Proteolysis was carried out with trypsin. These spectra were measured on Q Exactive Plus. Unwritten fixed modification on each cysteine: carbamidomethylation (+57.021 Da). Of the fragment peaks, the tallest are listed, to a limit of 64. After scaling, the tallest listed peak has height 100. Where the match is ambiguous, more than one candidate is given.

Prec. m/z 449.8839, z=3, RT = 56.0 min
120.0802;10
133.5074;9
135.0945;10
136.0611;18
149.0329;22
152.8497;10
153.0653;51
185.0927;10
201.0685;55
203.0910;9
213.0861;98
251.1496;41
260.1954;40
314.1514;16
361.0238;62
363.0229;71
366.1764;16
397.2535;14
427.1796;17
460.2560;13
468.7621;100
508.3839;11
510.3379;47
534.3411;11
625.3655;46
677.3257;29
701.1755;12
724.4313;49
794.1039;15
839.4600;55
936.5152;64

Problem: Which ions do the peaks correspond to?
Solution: 260.1954 (y2); 397.2535 (y3); 510.3379 (y4); 625.3655 (y5); 724.4313 (y6); 839.4600 (y7); 936.5152 (y8); 468.7621 (y8++); 314.1514 (b3-H3PO4); 185.0927 (internal PD-CO); 213.0861 (internal PD); 251.1496 (internal LH); 366.1764 (internal DLH); 427.1796 (internal PDVD); 677.3257 (internal PDVDLH)

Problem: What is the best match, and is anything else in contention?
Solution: IS[Phospho]MPDVDLHLK [99%]